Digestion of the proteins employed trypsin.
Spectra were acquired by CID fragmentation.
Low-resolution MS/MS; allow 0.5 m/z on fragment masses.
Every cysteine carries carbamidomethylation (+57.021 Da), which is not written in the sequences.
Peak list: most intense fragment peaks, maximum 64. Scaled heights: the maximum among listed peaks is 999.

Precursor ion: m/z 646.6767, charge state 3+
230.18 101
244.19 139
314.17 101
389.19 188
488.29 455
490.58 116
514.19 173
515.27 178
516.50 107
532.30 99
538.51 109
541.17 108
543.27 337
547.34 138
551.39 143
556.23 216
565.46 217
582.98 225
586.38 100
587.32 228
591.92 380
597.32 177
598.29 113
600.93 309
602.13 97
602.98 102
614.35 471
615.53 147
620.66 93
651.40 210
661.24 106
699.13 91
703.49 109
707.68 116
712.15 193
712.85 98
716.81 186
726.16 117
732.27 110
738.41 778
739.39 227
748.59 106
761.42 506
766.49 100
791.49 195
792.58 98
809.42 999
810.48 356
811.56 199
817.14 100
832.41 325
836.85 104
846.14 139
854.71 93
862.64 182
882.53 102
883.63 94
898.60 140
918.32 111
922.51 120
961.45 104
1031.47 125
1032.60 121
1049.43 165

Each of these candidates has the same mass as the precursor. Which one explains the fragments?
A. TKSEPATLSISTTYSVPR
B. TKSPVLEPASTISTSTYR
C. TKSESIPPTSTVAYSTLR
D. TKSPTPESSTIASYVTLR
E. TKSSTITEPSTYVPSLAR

(D)
b and y ions matched: 8 for A, 7 for B, 11 for C, 17 for D and 8 for E.

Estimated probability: 99%
What each peak is: 230.18: b2, 389.19: y3, 488.29: y4, 515.27: b5, 556.23: b11-H2O²⁺ or y10²⁺, 565.46: b11²⁺, 591.92: b12-H2O²⁺, 600.93: b12²⁺, 651.40: y5, 712.85: y13²⁺, 738.41: y6, 739.39: y6 M+1, 766.49: b15-H2O²⁺, 809.42: y7, 810.48: y7 M+1, 882.53: b17²⁺, 922.51: y8